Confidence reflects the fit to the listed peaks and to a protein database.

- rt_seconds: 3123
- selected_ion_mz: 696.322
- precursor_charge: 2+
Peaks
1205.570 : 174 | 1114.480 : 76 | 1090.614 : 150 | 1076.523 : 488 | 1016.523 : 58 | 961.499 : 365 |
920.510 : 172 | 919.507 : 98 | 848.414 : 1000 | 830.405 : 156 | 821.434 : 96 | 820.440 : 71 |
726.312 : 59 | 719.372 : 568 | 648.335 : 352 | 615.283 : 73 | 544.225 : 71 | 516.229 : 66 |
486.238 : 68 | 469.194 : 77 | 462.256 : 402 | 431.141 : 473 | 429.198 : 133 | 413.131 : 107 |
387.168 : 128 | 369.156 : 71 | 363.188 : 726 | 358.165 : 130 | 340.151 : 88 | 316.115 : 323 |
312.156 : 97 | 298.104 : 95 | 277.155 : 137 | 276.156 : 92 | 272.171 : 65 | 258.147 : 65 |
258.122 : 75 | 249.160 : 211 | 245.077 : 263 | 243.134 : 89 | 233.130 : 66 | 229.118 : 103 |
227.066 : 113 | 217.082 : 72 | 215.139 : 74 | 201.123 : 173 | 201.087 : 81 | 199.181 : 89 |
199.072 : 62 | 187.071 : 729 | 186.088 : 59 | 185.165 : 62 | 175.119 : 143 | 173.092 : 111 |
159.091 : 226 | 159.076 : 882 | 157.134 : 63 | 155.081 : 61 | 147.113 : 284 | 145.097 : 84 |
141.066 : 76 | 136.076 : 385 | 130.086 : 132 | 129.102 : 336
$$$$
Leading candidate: DAEDIEAWVSEK (99%)
Mods: none; Theoretical neutral mass: 1390.6252 Da; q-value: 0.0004
Annotation: 147.113 y_1, 276.156 y_2, 363.188 y_3, 462.256 y_4, 648.335 y_5, 719.372 y_6, 848.414 y_7, 961.499 y_8, 1076.523 y_9, 1205.570 y_10, 187.071 b_2, 316.115 b_3, 431.141 b_4, 544.225 b_5, 129.102 y_1-H2O, 130.086 y_1-NH3, 258.147 y_2-H2O, 830.405 y_7-H2O, 298.104 b_3-H2O, 413.131 b_4-H2O, 159.076 a_2, 516.229 a_5, 173.092 internal-AE-CO, 199.072 internal-SE-H2O, 201.087 internal-AE, 201.123 internal-DI-CO, 215.139 internal-IE-CO, 217.082 internal-SE, 227.066 internal-ED-H2O, 229.118 internal-DI, 243.134 internal-IE, 245.077 internal-ED, 258.122 internal-AW, 369.156 internal-EAW-H2O, 387.168 internal-EAW, 429.198 internal-AEDI, 486.238 internal-EAWV, 159.091 imm(W)

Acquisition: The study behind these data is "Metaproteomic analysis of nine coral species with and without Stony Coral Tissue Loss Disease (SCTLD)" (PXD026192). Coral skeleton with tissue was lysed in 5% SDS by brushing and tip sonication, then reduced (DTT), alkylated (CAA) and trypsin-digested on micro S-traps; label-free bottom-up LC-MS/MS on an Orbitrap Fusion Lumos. Sample details: organism: Dichocoenia stokesii; material: coral nubbin (tissue with skeleton). Protease used: trypsin. MS instrument: Orbitrap Fusion Lumos.